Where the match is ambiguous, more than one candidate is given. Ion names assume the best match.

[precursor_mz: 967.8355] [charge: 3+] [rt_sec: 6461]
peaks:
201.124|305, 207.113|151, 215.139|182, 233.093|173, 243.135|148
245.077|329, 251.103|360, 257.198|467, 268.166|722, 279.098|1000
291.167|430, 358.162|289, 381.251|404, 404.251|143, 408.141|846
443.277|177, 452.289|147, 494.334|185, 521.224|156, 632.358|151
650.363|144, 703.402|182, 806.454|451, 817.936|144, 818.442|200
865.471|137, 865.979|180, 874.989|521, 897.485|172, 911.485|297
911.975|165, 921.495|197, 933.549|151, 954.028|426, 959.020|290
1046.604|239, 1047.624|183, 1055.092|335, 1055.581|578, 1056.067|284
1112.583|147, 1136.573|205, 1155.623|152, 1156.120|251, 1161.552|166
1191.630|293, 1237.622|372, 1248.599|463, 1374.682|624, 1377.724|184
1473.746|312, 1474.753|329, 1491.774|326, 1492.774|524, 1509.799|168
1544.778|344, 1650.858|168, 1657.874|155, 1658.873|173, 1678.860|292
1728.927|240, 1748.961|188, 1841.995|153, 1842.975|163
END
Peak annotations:
- y(5), 650.363
- y(7) +GV, 806.454
- y(10) +TND, 1136.573
- y(11) +T, 1237.622
- y(12) +H, 1374.682
- y(13) +V, 1473.746
- y(14) +A, 1544.778
- y(15) +L, 1657.874
- y(16) +A, 1728.927
- y(17) +I, 1841.995
- y(20)^2 +PAV, 1055.092
- y(22)^2 +SN, 1155.623
- b(2) +YD, 279.098
- b(3) +E, 408.141
- b(4) +L, 521.224
- b(15)-H2O, 1509.799
- a(2), 251.103
- internal PAV, 268.166
- internal DEL, 358.162
- internal PAVI, 381.251
- internal PAVIA, 452.289
- y(22)^2 isotope, 1156.120
- y(13) isotope, 1474.753
- y(15) isotope, 1658.873
First choice: YDELASNPAVIALAVHTTNDGVLAYQR, 0.90
Modifications: none | Calculated mass: 2900.4668 Da | Error: +6.1 ppm | Explained intensity: 45% | Cleavages seen: 15 of 26 | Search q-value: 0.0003 | Measured neutral mass: 2900.485 Da | Order not fixed by the main ion series: Y1-D2, S6-N7, P8-V10, T18-D20, G21-V22, L23-R27

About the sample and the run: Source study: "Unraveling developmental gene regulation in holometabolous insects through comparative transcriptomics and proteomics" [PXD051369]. Taxonomy: Bombyx mori. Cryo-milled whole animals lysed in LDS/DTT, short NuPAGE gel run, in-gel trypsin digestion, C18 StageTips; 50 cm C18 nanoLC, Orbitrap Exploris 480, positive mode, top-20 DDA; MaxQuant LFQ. The sample: material: whole animal; time: egg, freshly laid (white); stage: egg. Cleavage enzyme: trypsin. Recorded with HCD fragmentation (instrument: Orbitrap Exploris 480).